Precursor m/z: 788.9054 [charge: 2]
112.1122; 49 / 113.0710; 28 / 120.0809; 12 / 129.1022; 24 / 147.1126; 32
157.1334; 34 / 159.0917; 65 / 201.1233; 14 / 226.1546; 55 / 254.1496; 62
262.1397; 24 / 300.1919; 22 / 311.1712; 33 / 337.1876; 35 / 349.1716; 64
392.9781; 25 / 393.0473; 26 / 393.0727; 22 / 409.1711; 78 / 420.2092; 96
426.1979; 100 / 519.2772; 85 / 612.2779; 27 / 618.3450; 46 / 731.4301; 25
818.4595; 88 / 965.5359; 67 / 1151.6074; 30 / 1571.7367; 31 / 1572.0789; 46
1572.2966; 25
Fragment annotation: 147.11 (y1 +K); 262.14 (y2 +D); 349.17 (y3 +S); 420.21 (y4 +A); 519.28 (y5 +V); 618.35 (y6 +V); 731.43 (y7 +I); 818.46 (y8 +S); 965.54 (y9 +F); 1151.61 (y10 +W); 254.15 (b2 +[+26.0157]-LN); 311.17 (b3 +G); 426.20 (b4 +D); 612.28 (b5 +W); 129.10 (y1-H2O); 409.17 (b4-NH3); 112.11 (a1); 226.15 (a2); 201.12 (internal-SI); 300.19 (internal-SIV); 120.08 (imm(F)); 159.09 (imm(W))
Peptide call: [+26.0157]-LNGDWFSIVVASDK
Chance of being right: 90%
Mods: an acetaldehyde adduct on the N-terminus | Monoisotopic mass: 1575.7933 Da | Error: +1.9 ppm | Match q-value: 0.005

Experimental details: This sample is of Rattus norvegicus origin. Scent marks, urine or clitoral gland extracts diluted in 25 mM ammonium bicarbonate, in-solution trypsin digestion; nanoLC C18 (50 cm) 3-40% acetonitrile gradient, Q Exactive or Q Exactive HF, DDA top-10 HCD, label-free quantification. The sample: method: nanoLC-MS/MS, data-dependent acquisition, label-free. enzyme=trypsin.